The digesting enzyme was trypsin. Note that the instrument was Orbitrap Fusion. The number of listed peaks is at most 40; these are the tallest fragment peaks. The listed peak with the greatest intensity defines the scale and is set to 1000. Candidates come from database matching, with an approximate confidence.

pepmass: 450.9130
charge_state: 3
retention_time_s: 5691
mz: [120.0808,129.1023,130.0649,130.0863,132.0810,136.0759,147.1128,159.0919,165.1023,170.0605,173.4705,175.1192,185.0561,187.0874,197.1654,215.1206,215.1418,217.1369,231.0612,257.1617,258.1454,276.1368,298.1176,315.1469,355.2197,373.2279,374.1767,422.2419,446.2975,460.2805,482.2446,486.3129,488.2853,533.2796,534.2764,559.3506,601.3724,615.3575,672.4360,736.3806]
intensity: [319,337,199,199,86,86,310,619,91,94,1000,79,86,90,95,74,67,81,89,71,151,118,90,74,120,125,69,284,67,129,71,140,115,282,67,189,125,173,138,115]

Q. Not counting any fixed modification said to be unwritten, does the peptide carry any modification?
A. No reportable modification.

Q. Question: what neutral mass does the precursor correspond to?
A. The neutral mass is 1349.717 Da, from (m/z − 1.00728) × 3.

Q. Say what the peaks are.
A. 147.1128 [y1+ +K], 422.2419 [y3+ +FQ], 736.3806 [y5+ +WQ], 373.2279 [b3+ +KLM], 486.3129 [b4+ +L], 615.3575 [b5+ +E], 129.1023 [y1-H2O+], 130.0863 [y1-NH3+], 257.1617 [y2-H2O+], 258.1454 [y2-NH3+], 533.2796 [y4-NH3+], 355.2197 [b3-H2O+], 276.1368 [int(QF)], 315.1469 [int(WQ)], 374.1767 [int(MLE)], 120.0808 [immonium F], 159.0919 [immonium W]

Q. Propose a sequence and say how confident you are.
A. KLMLEWQFQK
Match confidence: very high
Runners-up: none

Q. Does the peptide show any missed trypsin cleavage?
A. 1, on the C-terminal side of K1.

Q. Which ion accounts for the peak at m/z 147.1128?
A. What appears at m/z 147.1128 is y1+, namely the last residue (K), charge 1+.

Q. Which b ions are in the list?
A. b3, b4 and b5.

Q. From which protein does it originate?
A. Afadin (AFDN, P55196), residues 1559 to 1568.